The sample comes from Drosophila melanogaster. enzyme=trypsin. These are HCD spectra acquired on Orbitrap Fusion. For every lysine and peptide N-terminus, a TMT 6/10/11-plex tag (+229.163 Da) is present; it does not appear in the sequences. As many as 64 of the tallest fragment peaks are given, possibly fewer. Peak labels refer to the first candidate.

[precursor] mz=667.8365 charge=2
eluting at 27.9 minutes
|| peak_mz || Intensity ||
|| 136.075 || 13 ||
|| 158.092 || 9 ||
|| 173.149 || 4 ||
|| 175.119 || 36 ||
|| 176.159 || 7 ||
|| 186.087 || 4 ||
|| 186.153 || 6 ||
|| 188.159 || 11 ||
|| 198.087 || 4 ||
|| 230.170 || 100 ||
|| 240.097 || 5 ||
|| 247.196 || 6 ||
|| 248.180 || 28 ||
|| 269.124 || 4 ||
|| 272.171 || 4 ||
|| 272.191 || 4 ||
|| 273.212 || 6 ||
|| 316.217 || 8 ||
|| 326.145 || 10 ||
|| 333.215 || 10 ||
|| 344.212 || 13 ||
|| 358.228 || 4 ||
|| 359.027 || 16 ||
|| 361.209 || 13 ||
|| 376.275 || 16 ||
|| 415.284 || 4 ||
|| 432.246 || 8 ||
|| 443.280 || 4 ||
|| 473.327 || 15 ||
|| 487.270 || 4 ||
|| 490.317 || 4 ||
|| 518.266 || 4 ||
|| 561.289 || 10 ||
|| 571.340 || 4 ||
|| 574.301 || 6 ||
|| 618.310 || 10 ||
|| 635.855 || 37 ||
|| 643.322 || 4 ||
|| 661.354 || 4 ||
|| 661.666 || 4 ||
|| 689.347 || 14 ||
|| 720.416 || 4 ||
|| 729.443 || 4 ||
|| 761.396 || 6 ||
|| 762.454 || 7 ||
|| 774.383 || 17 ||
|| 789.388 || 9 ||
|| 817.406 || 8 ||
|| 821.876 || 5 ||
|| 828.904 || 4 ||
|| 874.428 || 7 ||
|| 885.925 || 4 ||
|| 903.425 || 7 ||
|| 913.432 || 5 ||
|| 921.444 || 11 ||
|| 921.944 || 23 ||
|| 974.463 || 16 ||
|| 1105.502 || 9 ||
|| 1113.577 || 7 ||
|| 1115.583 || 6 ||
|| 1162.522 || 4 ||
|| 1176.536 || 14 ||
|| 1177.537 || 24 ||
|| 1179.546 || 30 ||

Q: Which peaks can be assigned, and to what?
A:
y1 +R: 175.119
y5: 518.266
y8 +GAQ: 774.383
y9 +E: 903.425
y10 +A: 974.463
b1 +M: 361.209
b2 +A: 432.246
b3 +E: 561.289
b4 +G: 618.310
b5 +A: 689.347
b6 +Q: 817.406
b7 +G: 874.428
y1-17: 158.092
a1: 333.215
a5: 661.354
intact tag: 230.170

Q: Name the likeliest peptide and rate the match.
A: {"MAEGAQGTGQR": 0.99}

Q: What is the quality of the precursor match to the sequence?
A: Compared with the calculated m/z (667.8378), the error amounts to -2.0 ppm.

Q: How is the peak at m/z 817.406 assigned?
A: The ion at m/z 817.406 is b6, corresponding to the first 6 residues (MAEGAQ), charge 1+.

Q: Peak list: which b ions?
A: b1, b2, b3, b4, b5, b6 and b7.